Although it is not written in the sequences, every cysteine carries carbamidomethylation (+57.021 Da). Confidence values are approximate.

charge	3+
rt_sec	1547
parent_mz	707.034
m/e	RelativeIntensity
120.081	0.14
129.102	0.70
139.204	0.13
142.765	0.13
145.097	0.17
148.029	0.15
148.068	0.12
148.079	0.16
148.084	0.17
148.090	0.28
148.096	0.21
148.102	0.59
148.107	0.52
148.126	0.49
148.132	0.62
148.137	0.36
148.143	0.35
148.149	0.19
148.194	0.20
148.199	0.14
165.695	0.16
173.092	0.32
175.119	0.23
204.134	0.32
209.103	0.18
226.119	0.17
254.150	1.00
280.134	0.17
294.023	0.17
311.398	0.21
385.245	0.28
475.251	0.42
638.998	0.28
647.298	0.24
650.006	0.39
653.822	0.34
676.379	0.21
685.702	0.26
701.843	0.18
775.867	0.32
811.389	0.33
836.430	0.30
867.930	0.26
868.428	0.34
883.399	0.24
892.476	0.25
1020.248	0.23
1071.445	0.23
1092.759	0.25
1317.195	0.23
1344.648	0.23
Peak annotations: y2 at 204.134, y5 at 475.251, y7 at 647.298, y11 at 1071.445, y15²⁺ at 775.867, y16²⁺ at 811.389, y17²⁺ at 867.930, b2 at 173.092, b4 at 385.245, y1-H2O at 129.102, b3-H2O at 254.150, a2 at 145.097, p-CH4SO³⁺ at 685.702, y17²⁺ M+1 at 868.428
Likeliest peptide: ATVILAHTIKGYGM(+15.99)GDAAEGK
Confidence in the match: probable
Close rivals: n/a
Modifications: oxidation on M14; Backbone bonds with an ion: 8 of 20; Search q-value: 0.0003; Source protein: Pyruvate dehydrogenase E1 component (aceE, P0AFG9); Neutral mass: 2118.080 Da

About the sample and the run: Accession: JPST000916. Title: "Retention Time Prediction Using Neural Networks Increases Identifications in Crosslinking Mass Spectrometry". The sample was sourced from Escherichia coli. The sample: material: Fanconi anaemia monoubiquitin ligase complex; extract: SCX fractionation; fraction: SCX 25 to 28. Proteolysis was carried out with trypsin. Acquisition instrument: Q Exactive.